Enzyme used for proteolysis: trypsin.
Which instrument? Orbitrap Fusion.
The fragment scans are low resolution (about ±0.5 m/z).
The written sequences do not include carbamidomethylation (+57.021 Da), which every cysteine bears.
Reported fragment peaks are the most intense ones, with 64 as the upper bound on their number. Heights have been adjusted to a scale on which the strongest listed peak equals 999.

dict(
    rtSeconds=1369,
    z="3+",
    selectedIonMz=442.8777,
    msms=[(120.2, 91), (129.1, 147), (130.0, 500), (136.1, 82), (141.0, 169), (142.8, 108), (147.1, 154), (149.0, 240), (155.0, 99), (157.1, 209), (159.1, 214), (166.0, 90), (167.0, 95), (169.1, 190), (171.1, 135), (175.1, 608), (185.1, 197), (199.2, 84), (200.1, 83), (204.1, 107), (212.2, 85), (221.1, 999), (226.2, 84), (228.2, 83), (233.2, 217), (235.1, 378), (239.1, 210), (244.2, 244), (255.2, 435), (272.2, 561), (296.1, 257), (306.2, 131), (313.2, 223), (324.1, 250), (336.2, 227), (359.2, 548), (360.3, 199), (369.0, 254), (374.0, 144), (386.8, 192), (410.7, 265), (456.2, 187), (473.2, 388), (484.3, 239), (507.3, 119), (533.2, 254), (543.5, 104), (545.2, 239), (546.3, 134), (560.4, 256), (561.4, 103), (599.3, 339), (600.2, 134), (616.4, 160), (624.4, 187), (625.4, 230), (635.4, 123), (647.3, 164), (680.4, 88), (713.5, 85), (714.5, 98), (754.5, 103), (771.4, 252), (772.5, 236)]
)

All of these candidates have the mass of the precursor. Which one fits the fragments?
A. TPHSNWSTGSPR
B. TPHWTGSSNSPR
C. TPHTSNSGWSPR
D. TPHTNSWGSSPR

(B)
The b and y ion matches total 9 for A, 12 for B, 8 for C and 7 for D.

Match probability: 0.99
Marked peaks: 159.1 imm W; 171.1 a2+; 175.1 y1+; 199.2 b2+; 255.2 y2-NH3+; 272.2 y2+; 324.1 y6++; 336.2 b3+; 359.2 y3+; 456.2 y4-NH3+; 473.2 y4+; 560.4 y5+; 561.4 y5+ isotope; 647.3 y6+; 680.4 b6+